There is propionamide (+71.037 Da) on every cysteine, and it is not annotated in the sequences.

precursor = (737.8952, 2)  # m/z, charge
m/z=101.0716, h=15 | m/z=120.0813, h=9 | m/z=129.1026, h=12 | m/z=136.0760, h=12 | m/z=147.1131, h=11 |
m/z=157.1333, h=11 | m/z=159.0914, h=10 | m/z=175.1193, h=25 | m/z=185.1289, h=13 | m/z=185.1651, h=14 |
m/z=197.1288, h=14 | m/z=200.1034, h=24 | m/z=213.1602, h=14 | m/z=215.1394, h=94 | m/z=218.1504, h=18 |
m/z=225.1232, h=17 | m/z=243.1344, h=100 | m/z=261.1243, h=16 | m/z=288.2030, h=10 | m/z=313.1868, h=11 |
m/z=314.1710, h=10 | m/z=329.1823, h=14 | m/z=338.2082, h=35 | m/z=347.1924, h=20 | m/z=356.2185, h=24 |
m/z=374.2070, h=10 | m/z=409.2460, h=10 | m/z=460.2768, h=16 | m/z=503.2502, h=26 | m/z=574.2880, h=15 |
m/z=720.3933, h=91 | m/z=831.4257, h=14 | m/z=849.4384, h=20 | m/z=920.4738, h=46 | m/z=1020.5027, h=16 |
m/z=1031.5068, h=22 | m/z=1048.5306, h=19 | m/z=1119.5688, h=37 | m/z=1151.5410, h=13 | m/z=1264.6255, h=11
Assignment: ELLAQAEPYIEAK
ID confidence: high
Mods: none; Precursor mass error: +2.9 ppm; Precursor neutral mass: 1473.776 Da
Peak assignments: 147.1131 y1, 218.1504 y2, 347.1924 y3, 460.2768 y4, 720.3933 y6, 849.4384 y7, 920.4738 y8, 1048.5306 y9, 1119.5688 y10, 243.1344 b2, 356.2185 b3, 129.1026 y1-H2O, 329.1823 y3-H2O, 831.4257 y7-H2O, 1031.5068 y9-NH3, 225.1232 b2-H2O, 338.2082 b3-H2O, 409.2460 b4-H2O, 215.1394 a2, 157.1333 int LA-CO, 185.1289 int LA, 200.1034 int AQ, 261.1243 int PY, 313.1868 int LAQ, 314.1710 int IEA, 374.2070 int PYI, 503.2502 int EPYI, 574.2880 int PYIEA, 101.0716 imm(Q), 136.0760 imm(Y)

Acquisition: The peptides come from proteins digested with trypsin. The measurements were made on Q Exactive.